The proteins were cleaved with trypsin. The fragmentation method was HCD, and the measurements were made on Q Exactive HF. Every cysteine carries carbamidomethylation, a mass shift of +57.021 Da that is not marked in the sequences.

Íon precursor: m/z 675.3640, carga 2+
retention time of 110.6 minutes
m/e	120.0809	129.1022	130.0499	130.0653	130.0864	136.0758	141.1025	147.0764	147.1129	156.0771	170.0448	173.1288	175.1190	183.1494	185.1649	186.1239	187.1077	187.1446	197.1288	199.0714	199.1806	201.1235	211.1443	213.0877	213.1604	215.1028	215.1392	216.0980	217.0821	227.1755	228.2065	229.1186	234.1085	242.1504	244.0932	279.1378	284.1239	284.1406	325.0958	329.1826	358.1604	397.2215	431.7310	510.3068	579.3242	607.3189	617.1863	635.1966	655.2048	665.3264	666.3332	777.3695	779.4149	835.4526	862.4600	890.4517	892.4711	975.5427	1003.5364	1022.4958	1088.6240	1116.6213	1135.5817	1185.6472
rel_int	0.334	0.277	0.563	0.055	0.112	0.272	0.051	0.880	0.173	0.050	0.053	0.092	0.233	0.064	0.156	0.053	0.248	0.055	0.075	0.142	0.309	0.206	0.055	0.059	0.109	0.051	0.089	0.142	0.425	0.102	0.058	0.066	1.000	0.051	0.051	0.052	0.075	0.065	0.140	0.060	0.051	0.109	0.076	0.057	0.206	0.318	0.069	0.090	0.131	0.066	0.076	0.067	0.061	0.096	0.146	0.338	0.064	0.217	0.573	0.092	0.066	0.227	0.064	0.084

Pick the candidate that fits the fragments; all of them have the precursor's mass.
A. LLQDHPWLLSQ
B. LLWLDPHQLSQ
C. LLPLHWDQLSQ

A - LLQDHPWLLSQ. For the b and y ions, the match counts are 7 for A, 5 for B and 5 for C.

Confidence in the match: confident, 99%
Annotation:
y2	234.1085
y1	147.0764
b8	1003.5364
y1-NH3	130.0499
y2-NH3	217.0821
b7	890.4517
b5	607.3189
a2	199.1806
b9	1116.6213
a8	975.5427
a5	579.3242
int. LS	201.1235
y7-H2O	862.4600
y2-H2O	216.0980
int. PWL	397.2215
b2	227.1755
int. LS-CO	173.1288
b10-H2O	1185.6472
y7-H2O++	431.7310
a9	1088.6240
int. PW	284.1406
y3-H2O	329.1826
int. PWLL	510.3068
int. QD	244.0932
int. LQ	242.1504